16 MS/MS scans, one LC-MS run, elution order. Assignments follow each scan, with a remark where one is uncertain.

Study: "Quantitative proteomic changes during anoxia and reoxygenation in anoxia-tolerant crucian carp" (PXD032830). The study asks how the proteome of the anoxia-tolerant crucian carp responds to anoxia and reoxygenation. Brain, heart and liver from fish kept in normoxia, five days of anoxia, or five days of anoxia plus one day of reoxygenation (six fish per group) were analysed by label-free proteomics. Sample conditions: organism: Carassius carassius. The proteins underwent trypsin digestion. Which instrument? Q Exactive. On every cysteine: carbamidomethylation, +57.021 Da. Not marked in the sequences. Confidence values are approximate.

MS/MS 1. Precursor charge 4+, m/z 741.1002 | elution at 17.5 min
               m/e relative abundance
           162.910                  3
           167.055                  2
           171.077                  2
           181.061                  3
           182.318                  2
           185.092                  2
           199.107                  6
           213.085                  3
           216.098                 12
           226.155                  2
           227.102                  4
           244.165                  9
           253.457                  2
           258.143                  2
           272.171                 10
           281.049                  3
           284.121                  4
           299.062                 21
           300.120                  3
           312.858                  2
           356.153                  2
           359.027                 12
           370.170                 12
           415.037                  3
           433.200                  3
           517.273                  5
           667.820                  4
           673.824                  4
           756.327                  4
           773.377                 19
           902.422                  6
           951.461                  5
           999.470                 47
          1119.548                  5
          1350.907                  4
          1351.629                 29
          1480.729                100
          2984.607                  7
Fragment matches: {"216.098": "b2", "226.155": "y2-18", "244.165": "y2", "284.121": "internal-ADP", "300.120": "b3-17", "370.170": "internal-PSGQ", "773.377": "y8", "902.422": "y9", "999.470": "y10"}
Top hit: SQTSAPSGQPSDKSHIADPAPEGGGQTEPK (0.60)

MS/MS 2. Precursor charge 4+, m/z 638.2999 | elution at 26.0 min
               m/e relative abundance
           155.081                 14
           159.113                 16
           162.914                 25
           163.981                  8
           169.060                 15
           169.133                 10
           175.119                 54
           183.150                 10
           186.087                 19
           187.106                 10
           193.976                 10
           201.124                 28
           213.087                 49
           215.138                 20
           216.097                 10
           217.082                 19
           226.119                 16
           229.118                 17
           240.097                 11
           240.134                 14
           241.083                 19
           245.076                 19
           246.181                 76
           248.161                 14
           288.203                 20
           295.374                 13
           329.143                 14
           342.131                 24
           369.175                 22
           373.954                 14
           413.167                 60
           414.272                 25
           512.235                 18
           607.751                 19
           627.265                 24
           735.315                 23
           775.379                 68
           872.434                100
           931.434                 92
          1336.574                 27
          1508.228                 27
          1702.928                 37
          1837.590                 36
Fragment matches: nothing assigned
Top hit: unidentified

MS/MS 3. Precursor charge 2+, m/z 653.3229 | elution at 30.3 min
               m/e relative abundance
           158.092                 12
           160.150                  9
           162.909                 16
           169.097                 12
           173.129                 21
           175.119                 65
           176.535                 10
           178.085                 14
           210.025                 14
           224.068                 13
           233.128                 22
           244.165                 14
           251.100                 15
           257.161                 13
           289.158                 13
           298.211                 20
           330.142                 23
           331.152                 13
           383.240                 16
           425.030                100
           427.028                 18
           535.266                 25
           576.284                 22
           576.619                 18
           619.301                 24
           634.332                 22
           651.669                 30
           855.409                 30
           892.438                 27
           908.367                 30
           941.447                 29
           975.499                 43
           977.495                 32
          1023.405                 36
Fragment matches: nothing assigned
Top hit: no peptide assigned

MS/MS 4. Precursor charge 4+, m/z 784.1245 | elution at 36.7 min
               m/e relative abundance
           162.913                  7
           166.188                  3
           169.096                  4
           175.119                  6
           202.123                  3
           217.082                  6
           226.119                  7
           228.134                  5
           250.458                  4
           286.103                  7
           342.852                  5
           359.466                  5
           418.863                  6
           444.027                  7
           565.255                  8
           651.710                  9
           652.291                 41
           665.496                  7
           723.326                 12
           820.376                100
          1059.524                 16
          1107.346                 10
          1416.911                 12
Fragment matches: {"169.096": "internal-PA", "175.119": "y1", "217.082": "internal-ES", "228.134": "b2", "565.255": "y5", "652.291": "y6", "723.326": "y7", "820.376": "y8"}
Top hit: INKESQSCSVSISHVGPISESSPASSSSER (0.60)

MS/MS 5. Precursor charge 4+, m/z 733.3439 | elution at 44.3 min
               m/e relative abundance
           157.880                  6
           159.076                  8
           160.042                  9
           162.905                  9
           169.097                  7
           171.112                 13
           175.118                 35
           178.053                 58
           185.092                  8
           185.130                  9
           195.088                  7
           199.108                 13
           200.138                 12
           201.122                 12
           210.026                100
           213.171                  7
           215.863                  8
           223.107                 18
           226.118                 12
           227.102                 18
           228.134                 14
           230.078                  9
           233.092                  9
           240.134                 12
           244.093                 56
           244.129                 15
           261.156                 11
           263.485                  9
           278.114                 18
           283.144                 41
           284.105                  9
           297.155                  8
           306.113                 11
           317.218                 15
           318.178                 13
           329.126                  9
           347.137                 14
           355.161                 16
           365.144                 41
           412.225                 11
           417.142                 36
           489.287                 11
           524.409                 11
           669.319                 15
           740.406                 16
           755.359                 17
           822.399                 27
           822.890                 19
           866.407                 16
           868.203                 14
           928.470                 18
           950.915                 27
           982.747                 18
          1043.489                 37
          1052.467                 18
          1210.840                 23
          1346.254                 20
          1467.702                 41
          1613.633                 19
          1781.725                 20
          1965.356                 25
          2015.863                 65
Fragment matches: {"171.112": "b2", "318.178": "b3", "412.225": "y3", "740.406": "y6", "866.407": "y16^2+", "928.470": "y8", "1043.489": "y19^2+", "1052.467": "b19^2+"}
Top hit: GLFYNSYPEQEGKSDGTETSTNLHQK (0.90)
Molecular formula: C126H188N34O47
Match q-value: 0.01

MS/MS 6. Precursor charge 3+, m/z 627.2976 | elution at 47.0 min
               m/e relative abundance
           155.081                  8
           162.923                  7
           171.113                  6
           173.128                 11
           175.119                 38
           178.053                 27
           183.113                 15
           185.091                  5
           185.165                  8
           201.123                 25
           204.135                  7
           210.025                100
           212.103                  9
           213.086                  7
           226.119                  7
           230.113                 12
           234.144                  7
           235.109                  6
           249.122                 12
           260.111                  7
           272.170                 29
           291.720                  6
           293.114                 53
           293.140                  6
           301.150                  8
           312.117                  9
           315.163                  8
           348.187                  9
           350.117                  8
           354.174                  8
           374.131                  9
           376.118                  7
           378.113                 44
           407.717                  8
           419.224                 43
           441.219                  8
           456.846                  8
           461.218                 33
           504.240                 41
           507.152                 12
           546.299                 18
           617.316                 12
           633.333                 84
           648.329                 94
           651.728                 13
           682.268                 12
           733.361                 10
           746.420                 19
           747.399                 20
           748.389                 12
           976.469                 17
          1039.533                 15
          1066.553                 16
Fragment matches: nothing assigned
Top hit: no confident match

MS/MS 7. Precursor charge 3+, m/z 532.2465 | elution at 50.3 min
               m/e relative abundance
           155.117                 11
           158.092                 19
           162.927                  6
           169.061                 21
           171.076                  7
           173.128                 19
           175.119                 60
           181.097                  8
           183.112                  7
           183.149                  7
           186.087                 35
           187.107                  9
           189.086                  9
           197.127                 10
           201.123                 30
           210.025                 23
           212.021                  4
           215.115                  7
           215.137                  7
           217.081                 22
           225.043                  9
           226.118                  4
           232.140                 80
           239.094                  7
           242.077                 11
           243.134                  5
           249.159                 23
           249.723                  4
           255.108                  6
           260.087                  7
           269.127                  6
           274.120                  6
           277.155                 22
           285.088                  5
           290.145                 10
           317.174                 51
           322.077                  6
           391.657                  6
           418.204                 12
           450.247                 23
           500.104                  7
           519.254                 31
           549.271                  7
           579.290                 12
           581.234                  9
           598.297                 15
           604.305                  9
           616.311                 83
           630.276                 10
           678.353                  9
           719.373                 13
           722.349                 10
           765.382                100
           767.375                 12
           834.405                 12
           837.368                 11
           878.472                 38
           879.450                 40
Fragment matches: {"158.092": "y1-17", "175.119": "y1", "215.115": "y2-17", "232.140": "y2", "242.077": "b3-18", "260.087": "b3", "418.204": "y4", "519.254": "y5", "598.297": "y6-18", "616.311": "y6"}
Top hit: GSDVDRYWPTADGR (0.95)
Molecular formula: C68H99N21O24
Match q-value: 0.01

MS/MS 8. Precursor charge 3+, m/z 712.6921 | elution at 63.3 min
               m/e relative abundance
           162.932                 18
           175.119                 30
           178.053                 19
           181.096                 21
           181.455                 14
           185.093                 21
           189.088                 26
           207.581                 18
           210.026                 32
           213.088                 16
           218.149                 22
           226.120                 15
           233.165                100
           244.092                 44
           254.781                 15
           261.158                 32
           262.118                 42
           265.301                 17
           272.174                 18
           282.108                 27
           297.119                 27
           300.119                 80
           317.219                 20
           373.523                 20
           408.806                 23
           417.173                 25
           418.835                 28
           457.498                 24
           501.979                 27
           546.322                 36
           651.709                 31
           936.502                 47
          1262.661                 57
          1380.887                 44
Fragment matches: {"218.149": "y2", "233.165": "a2", "261.158": "b2", "282.108": "internal-PSD-18", "300.119": "internal-PSD", "317.219": "y3", "546.322": "y5", "936.502": "y8", "1262.661": "y11"}
Top hit: IFNEAPSDPTQDFKTQVAK (0.90)
Molecular formula: C95H146N24O32
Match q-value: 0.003

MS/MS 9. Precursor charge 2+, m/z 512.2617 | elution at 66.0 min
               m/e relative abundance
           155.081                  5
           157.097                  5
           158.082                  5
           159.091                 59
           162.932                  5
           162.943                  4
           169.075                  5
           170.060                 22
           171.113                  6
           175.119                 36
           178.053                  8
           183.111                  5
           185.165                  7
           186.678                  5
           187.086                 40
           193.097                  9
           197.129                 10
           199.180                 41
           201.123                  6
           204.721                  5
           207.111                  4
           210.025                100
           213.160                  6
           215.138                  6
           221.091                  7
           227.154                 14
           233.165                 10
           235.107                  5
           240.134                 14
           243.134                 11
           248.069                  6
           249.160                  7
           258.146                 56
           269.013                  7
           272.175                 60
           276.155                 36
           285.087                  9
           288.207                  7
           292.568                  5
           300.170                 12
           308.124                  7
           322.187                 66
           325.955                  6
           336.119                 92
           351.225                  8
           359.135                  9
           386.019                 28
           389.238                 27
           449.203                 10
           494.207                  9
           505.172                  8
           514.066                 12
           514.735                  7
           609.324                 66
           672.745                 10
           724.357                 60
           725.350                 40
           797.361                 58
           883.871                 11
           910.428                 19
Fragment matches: {"159.091": "imm. W", "258.146": "y2-18", "272.175": "a2", "276.155": "y2", "300.170": "b2", "336.119": "internal-DGY", "359.135": "internal-WDG", "389.238": "y3", "449.203": "internal-DGYL", "609.324": "y5", "724.357": "y6", "910.428": "y7"}
Top hit: LWDGYLEK (0.85)
Molecular formula: C49H70N10O14
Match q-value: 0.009

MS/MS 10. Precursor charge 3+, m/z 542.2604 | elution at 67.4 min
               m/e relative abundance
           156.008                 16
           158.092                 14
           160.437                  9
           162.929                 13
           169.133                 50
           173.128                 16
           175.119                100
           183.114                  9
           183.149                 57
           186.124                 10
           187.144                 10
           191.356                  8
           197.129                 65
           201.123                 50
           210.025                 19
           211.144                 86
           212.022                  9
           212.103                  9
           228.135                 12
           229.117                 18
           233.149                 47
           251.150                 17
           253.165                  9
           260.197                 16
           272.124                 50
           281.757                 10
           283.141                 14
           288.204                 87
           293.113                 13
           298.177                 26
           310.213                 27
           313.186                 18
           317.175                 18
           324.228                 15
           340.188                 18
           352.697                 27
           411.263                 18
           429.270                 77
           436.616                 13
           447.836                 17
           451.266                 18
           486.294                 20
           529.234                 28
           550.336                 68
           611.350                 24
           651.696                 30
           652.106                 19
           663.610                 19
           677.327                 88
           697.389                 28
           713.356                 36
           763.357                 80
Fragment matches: {"158.092": "y1-17", "175.119": "y1", "272.124": "b3", "288.204": "y2", "352.697": "y5^2+", "763.357": "y12^2+"}
Top hit: VGDLYEDEMRELR (0.70)

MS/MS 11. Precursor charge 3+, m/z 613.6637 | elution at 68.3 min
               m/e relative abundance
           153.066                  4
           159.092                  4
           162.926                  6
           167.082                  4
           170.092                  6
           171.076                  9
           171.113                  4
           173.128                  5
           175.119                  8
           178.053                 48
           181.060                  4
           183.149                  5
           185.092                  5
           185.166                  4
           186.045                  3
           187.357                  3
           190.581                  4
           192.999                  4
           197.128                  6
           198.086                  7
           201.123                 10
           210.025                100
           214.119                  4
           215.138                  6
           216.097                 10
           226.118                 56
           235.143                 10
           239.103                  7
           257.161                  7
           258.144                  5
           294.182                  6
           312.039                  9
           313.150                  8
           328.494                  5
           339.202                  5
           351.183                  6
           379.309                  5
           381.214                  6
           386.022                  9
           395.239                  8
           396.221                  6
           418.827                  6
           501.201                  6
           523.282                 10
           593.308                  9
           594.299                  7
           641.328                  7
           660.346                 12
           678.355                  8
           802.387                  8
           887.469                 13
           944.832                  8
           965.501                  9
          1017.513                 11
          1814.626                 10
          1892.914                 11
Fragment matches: {"198.086": "b2-18", "216.097": "b2", "313.150": "b3", "381.214": "y3", "523.282": "y5", "593.308": "b6-18", "660.346": "y6", "887.469": "y8"}
Top hit: QSPQIGVIENLHAAAYK (0.85)
Molecular formula: C82H131N23O25
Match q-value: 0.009

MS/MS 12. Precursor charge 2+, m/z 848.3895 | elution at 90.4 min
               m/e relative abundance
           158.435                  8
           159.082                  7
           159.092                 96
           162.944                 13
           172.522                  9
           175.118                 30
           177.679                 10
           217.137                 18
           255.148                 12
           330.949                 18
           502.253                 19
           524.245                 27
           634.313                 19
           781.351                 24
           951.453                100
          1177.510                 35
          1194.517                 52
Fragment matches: {"159.092": "imm. W", "175.118": "y1", "217.137": "a2", "502.253": "b4", "524.245": "y4", "781.351": "y6", "951.453": "y8", "1177.510": "y10-17", "1194.517": "y10"}
Top hit: MLWADQGIQEAYDR (0.65)

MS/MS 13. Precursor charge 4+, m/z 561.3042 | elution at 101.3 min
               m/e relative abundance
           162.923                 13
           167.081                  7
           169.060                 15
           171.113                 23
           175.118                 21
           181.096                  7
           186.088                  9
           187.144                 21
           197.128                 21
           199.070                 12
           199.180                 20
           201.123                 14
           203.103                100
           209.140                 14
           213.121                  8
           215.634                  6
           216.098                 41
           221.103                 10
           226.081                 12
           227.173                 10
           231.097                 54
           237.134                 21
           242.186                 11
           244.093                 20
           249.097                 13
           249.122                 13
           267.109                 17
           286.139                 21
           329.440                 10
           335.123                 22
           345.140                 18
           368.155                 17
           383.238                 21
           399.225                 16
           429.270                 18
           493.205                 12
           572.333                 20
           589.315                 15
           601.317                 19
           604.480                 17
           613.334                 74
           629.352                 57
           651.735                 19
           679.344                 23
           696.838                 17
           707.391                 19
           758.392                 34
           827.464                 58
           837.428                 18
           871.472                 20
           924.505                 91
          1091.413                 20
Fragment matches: nothing assigned
Top hit: no peptide assigned

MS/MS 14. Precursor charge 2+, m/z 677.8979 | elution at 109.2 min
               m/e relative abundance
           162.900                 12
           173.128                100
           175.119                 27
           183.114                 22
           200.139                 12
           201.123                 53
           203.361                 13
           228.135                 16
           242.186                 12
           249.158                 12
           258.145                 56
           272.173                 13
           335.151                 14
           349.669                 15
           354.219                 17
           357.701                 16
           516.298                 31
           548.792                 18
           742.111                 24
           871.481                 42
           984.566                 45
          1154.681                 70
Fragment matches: {"173.128": "a2", "175.119": "y1", "183.114": "b2-18", "200.139": "internal-NL-28", "201.123": "b2", "228.135": "internal-NL", "272.173": "y2", "354.219": "y3-17", "871.481": "y7", "984.566": "b9", "1154.681": "y10"}
Top hit: LSIAVNLLCVPR (0.75)

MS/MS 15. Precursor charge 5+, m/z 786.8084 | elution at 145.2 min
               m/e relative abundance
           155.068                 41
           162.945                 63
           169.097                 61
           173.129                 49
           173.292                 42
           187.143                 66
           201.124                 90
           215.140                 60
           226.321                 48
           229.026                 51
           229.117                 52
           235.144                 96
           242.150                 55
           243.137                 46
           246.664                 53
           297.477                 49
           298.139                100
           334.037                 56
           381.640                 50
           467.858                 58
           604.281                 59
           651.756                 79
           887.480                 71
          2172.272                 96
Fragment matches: nothing assigned
Top hit: unknown

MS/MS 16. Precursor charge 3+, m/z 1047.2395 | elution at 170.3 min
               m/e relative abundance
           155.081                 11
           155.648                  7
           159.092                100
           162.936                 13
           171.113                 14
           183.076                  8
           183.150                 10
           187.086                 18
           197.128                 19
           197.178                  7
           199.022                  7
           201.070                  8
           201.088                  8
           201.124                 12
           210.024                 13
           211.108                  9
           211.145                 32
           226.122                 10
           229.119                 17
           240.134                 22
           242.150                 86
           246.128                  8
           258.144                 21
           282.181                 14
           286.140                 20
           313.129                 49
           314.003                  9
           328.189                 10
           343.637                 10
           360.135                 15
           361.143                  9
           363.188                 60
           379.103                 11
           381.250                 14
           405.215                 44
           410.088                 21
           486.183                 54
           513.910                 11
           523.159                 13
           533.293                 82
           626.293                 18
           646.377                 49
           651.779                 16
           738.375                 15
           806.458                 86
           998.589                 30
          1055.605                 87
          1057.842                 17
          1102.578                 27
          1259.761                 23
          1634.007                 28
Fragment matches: {"240.134": "internal-PAA", "242.150": "b2", "258.144": "y2-18", "286.140": "internal-LDG", "328.189": "internal-VLD", "363.188": "y3", "405.215": "b3", "533.293": "y5", "646.377": "y6", "998.589": "y10", "1055.605": "y11", "1102.578": "b10"}
Top hit: LQYVLDEGLAVLDGIISGLDGPAALIGISEK (0.90)
Molecular formula: C142H235N33O46
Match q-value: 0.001